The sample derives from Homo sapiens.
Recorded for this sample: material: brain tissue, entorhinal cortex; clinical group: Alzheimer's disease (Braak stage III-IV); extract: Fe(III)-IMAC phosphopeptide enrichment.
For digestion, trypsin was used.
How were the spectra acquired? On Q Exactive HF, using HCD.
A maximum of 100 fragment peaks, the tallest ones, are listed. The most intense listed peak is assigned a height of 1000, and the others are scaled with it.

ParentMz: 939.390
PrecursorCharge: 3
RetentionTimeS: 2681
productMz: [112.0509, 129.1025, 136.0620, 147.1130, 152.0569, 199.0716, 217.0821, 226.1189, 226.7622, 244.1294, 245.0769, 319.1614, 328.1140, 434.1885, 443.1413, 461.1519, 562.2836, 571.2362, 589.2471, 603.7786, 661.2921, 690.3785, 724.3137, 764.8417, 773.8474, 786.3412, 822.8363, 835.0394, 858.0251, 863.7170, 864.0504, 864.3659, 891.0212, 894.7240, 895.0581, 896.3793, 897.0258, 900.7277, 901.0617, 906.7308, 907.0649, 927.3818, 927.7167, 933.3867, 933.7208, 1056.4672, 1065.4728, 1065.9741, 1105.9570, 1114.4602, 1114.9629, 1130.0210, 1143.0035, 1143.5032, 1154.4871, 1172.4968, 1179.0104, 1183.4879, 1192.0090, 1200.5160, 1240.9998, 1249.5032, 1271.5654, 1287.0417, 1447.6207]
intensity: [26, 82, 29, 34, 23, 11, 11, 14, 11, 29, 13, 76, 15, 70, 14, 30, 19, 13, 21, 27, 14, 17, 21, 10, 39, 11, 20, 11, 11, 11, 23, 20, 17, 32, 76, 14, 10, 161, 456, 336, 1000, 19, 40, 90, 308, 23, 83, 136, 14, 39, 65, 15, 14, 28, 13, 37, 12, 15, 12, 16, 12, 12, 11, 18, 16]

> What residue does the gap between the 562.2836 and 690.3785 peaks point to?
Difference 128.0949, in line with lysine (K) (residue mass 128.0950).

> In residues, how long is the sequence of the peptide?
24 amino acid residues.

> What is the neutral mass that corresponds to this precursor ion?
The expression (m/z − 1.00728) × 3 evaluates to 2815.148 Da.

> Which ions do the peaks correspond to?
| m/z | ion |
|---|---|
| 147.11 | y1 +K |
| 319.16 | y3 +GD |
| 434.19 | y4 +D |
| 562.28 | y5 +K |
| 690.38 | y6 +K |
| 603.78 | y10^2+ |
| 661.29 | y11^2+ +D |
| 822.84 | y14^2+ +VGS(ph) |
| 1114.46 | y19^2+ |
| 896.38 | y23^3+ |
| 217.08 | b2 +ES |
| 461.15 | b4 +ED |
| 589.25 | b5 +K |
| 1172.50 | b10 |
| 1271.57 | b11 +V |
| 1249.50 | b21^2+ |
| 129.10 | y1-H2O |
| 244.13 | y2-H2O |
| 1447.62 | y13-H3PO4 |
| 724.31 | y13-H3PO4^2+ |
| 773.85 | y14-H3PO4^2+ |
| 1065.47 | y19-H3PO4^2+ |
| 1105.96 | y19-NH3^2+ |
| 199.07 | b2-H2O |
| 328.11 | b3-H2O |
| 443.14 | b4-H2O |
| 571.24 | b5-H2O |
| 1154.49 | b10-H2O |
| 1143.00 | b20-H3PO4^2+ |
| 1183.49 | b20-NH3^2+ |
| 1200.52 | b21-H3PO4^2+ |
| 1241.00 | b21-NH3^2+ |
| 906.73 | precursor-H3PO4^3+ |
| 933.39 | precursor-H2O^3+ |
| 933.72 | precursor-NH3^3+ |
| 907.06 | precursor-H3PO4^3+ isotope |
| 1065.97 | y19-H3PO4^2+ isotope |
| 1114.96 | y19^2+ isotope |
| 1143.50 | b20-H3PO4^2+ isotope |

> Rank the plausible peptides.
#1 ESEDKPEIEDVGS(ph)DEEEEKKDGDK | 0.99